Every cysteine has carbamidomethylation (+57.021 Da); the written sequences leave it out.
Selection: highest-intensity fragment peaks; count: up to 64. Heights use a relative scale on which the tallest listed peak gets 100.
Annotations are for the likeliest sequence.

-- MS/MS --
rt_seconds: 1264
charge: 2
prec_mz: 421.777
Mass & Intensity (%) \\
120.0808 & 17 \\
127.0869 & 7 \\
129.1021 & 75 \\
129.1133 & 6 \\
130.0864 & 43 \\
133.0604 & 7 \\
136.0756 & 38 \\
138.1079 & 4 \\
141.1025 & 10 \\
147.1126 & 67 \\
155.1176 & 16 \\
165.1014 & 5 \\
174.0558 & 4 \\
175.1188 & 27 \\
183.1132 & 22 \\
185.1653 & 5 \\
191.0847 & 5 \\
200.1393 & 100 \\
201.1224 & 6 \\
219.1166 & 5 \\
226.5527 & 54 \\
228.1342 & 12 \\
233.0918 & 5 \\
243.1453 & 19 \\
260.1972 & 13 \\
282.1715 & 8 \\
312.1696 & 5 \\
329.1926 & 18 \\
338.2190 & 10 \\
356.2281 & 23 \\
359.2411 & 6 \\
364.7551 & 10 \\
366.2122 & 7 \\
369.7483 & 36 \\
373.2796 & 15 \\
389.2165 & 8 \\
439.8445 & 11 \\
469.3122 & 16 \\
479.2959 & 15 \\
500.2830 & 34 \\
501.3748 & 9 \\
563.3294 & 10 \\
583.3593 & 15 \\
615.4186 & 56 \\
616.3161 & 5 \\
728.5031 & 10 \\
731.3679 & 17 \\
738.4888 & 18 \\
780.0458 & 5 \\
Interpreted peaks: y(1) (147.11), y(2) (260.20), y(3) (373.28), y(4) (501.37), y(5) (615.42), y(6) (728.50), y(6)^2 (364.76), b(2) (228.13), b(5) (583.36), y(1)-H2O (129.10), y(1)-NH3 (130.09), a(2) (200.14), int(INK) (356.23), int(INKL) (469.31)
Best match: NINKLIK 99%
Mods: none
Molecular formula: C38H71N11O10
Monoisotopic mass: 841.5385 Da
Matched intensity: 49%
Bonds covered: 6 of 6
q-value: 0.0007
From protein: Cysteine synthase (Ferpe_1992, H9UEU7)
Position in protein: 71-77
Taxon: Fervidobacterium pennivorans
Measured neutral mass: 841.539 Da
Order not fixed by the main ion series: none

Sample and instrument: Sample organism: Fervidobacterium pennivorans DSM 9078. Conditions of this sample: strain: DSM 9078; genome: CP003260. The peptides come from proteins digested with trypsin. Acquisition instrument: Orbitrap Exploris 480.